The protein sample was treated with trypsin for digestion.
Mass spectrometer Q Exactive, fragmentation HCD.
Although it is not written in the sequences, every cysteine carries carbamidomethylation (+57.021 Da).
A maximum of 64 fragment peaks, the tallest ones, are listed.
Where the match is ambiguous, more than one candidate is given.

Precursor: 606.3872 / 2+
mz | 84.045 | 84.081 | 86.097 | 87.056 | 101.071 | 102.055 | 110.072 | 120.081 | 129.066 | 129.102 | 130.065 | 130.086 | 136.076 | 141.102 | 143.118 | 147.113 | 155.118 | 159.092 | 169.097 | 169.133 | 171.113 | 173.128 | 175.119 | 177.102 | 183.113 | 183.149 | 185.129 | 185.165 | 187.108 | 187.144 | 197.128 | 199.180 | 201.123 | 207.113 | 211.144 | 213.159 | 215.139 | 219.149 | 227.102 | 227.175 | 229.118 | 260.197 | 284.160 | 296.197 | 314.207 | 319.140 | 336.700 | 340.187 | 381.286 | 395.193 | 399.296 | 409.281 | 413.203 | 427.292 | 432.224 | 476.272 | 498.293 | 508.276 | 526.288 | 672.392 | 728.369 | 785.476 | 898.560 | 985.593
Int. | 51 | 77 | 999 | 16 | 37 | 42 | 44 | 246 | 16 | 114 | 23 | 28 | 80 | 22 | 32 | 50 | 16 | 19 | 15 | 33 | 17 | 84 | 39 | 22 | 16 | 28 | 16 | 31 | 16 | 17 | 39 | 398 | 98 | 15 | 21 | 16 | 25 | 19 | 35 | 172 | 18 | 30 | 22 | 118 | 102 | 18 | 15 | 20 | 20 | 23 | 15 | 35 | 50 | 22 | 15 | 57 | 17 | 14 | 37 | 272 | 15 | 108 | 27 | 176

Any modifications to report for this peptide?
No, nothing to report.

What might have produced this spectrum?
#1 LLSILPVSELK, 0.99

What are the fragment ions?
86.10	imm. L/I
199.18	a2
672.39	y6
985.59	y9
227.18	b2
296.20	b3-H2O
129.10	y1-H2O
785.48	y7
314.21	b3
201.12	int. LS
173.13	int. LS-CO
84.08	imm. K-NH3
476.27	y4
84.05	imm. E-H2O
413.20	int. PVSE
147.11	y1
102.06	imm. E
197.13	int. PV
526.29	int. PVSEL
409.28	b4-H2O
169.13	int. PV-CO
260.20	y2
130.09	y1-NH3
183.15	int. LP-CO
898.56	y8
427.29	b4
284.16	int. PVS
211.14	int. LP
187.11	int. VS
183.11	int. LS-H2O
336.70	y6++
169.10	int. VS-H2O
399.30	a4

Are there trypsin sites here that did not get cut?
None present.

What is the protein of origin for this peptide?
V-type ATP synthase beta chain (atpB, L7VP93, Thermoclostridium stercorarium), residues 433 to 443.

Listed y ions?
y1, y2, y4, y6, y7, y8 and y9.